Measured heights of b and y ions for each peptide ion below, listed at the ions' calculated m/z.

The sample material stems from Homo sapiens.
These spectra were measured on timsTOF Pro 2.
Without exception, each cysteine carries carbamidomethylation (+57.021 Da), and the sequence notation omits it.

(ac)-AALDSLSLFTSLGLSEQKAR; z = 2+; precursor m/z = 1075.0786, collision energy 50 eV
298.176 33 b3
413.203 45 b4
500.235 64 b5
502.310 66 y4
613.319 48 b6
631.352 34 y5
700.351 22 b7
718.384 37 y6
888.490 100 y8
960.504 11 b9
1001.574 17 y9
1088.606 18 y10
1189.654 47 y11
1318.689 9 b13
1336.722 34 y12
1449.806 9 y13
1536.838 17 y14

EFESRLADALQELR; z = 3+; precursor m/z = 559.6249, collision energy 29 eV
288.203 65 y2
406.161 21 b3
417.246 40 y3
545.304 58 y4
636.357 69 y11^2
658.388 100 y5
700.878 81 y12^2
729.425 16 y6
774.412 98 y13^2
833.415 37 b7
915.489 16 y8
948.442 37 b8
1019.479 40 b9
1132.563 16 b10

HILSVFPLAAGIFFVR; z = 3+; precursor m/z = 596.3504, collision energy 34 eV
274.187 32 y2
405.237 49 y7^2
451.266 55 b4
489.792 35 b9^2
497.298 80 y9^2
550.335 83 b5
553.821 34 b11^2
568.324 75 y4
681.408 82 y5
697.403 100 b6
738.430 62 y6
809.467 18 y7
880.504 17 y8
907.540 88 b8
993.588 15 y9
1106.636 20 b11

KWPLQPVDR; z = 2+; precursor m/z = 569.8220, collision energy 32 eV
315.182 79 b2
389.214 100 y3
486.267 47 y4
614.326 27 y5
750.430 70 b6
824.462 42 y7
1010.542 43 y8

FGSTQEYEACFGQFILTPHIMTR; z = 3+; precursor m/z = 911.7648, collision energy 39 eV
292.129 63 b3
377.705 45 y6^2
393.177 100 b4
407.207 40 y3
520.291 38 y4
521.235 41 b5
541.313 43 y9^2
614.847 97 y10^2
650.278 86 b6
657.350 60 y5
707.387 13 y12^2
754.403 76 y6
780.921 52 y13^2
813.341 54 b7
855.451 23 y7
860.937 13 y14^2
896.455 53 y15^2
942.384 43 b8
960.977 82 y16^2
968.535 24 y8
1013.421 26 b9
1042.508 28 y17^2
1081.619 11 y9
1107.030 33 y18^2
1171.059 13 y19^2
1173.452 11 b10
1228.687 34 y10
1377.542 29 b12
1413.767 12 y12
1505.600 44 b13
1652.669 51 b14

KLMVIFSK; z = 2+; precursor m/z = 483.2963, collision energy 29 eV
381.213 90 y3
494.297 88 y4
585.379 100 b5
593.366 56 y5
724.406 24 y6

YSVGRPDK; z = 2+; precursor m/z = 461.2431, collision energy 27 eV
147.113 18 y1
251.103 3 b2
350.171 100 b3
359.193 9 y3
407.193 15 b4
563.294 14 b5
572.315 26 y5
671.383 7 y6
758.416 99 y7

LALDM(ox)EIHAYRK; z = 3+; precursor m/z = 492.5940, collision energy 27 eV
303.214 16 y2
337.690 32 y5^2
413.239 39 b4
458.754 49 y7^2
466.277 44 y3
532.271 61 y8^2
537.314 100 y4
589.785 60 y9^2
646.327 16 y10^2
674.373 26 y5
681.845 13 y11^2
787.457 71 y6
916.500 85 y7

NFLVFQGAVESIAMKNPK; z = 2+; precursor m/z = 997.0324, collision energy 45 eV
244.166 37 y2
262.119 9 b2
358.208 53 y3
375.203 52 b3
474.271 100 b4
617.344 18 y5
621.340 53 b5
688.381 22 y6
749.398 18 b6
877.457 27 b8
888.497 11 y8
976.525 37 b9
1017.540 10 y9
1116.608 42 y10
1187.645 41 y11
1244.667 27 y12
1372.725 18 y13
1376.721 8 b13
1519.794 18 y14
1618.862 8 y15